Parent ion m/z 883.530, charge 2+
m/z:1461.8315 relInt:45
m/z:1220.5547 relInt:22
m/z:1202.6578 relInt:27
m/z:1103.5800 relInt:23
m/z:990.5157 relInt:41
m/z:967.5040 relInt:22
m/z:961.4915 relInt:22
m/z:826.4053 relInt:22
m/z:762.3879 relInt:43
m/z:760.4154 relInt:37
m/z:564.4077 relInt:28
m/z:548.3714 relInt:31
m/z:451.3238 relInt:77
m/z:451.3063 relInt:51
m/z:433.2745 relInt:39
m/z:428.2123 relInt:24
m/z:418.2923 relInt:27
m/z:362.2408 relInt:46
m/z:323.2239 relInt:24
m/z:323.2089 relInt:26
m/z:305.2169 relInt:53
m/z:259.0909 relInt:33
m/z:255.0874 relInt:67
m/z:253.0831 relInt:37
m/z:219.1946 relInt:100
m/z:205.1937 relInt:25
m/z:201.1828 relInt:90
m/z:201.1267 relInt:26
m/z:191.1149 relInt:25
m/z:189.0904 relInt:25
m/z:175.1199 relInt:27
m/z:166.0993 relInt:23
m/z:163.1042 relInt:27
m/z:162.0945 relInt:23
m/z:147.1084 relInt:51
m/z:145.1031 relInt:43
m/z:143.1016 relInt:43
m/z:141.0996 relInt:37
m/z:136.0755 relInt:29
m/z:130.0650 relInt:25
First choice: [+304.2054]-GAVDDIDLVIK[+304.2054]
Confidence: low
Other contenders: [+304.2054]-GAVDDLDLVIK[+304.2054], low
I/L variants: identical fragment masses.
Peak assignments, assuming the first: cleaved tag (305.22) | b1 (362.24) | b2 (433.27) | y1 (451.32) | y2 (564.41) | b5 (762.39) | b7 (990.52) | b8 (1103.58) | b9 (1202.66)

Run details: The sample was obtained from Arachis hypogaea. Sample details: run type: fraction series; material: shell; extract: high-pH reversed-phase peptide fraction; itraq channels: mixed treatment conditions. Enzyme used for proteolysis: trypsin. Acquired on TripleTOF 5600.